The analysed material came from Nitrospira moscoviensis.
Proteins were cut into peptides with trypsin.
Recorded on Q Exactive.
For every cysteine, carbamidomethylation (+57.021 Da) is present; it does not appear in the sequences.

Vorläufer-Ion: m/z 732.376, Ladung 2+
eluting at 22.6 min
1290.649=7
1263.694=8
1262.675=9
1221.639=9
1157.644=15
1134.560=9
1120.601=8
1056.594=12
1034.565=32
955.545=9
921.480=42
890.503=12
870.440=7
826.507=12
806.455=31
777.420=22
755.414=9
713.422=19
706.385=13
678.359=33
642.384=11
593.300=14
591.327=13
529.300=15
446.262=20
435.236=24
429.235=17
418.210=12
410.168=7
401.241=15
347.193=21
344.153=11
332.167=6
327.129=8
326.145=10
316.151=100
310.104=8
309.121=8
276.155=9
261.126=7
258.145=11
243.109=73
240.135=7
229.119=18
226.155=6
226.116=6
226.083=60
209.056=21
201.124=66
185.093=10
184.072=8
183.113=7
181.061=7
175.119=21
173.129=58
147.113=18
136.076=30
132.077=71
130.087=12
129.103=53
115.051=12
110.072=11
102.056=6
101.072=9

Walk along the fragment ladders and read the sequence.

Precursor (2+) at m/z 732.376: neutral mass 1462.737 Da.

For the y series, read from the C-terminus and start from water plus a proton (19.018):
y1 147.113: +128.095 = K
y2 276.155: +129.042 = E
y3 347.193: +71.038 = A
y4 446.262: +99.069 = V
y5 593.300: +147.038 = M(+15.99)
y6 706.385: +113.085 = L/I
y7 777.420: +71.035 = A
y8 890.503: +113.083 = L/I
y10 1120.601: +230.098 = a gap that could be E + T, or M + V
y11 1221.639: +101.038 = T
The whole peptide (MH+) lies 242.11 above the last y ion, matching a gap that could be N + Q

b ions: N-terminus first, starting mass one proton (1.007):
b2 243.109: +242.102 = a gap that could be N + Q
b3 344.153: +101.044 = T

Putting the steps together: <gap 242.102>T<gap 230.098>LALM(ox)VAEK. This is not a full sequence. L is written for L/I.

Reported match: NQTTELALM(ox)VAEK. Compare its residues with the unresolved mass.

242.102: NQ, 242.102 by calculation
230.098: TE, 230.090 by calculation
Whole peptide: calculated 1462.734 Da, measured 1462.737.

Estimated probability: 0.99
What each peak is:
m/z 147.11: y1
m/z 276.16: y2
m/z 347.19: y3
m/z 446.26: y4
m/z 593.30: y5
m/z 706.39: y6
m/z 777.42: y7
m/z 890.50: y8
m/z 1120.60: y10
m/z 1221.64: y11
m/z 243.11: b2
m/z 344.15: b3
m/z 129.10: y1-H2O
m/z 130.09: y1-NH3
m/z 258.15: y2-H2O
m/z 429.24: y4-NH3
m/z 529.30: y5-CH4SO
m/z 642.38: y6-CH4SO
m/z 713.42: y7-CH4SO
m/z 826.51: y8-CH4SO
m/z 955.55: y9-CH4SO
m/z 1056.59: y10-CH4SO
m/z 1157.64: y11-CH4SO
m/z 226.08: b2-NH3
m/z 326.15: b3-H2O
m/z 327.13: b3-NH3
m/z 332.17: int. ALM(ox)
m/z 101.07: Imm-Q
m/z 102.06: Imm-E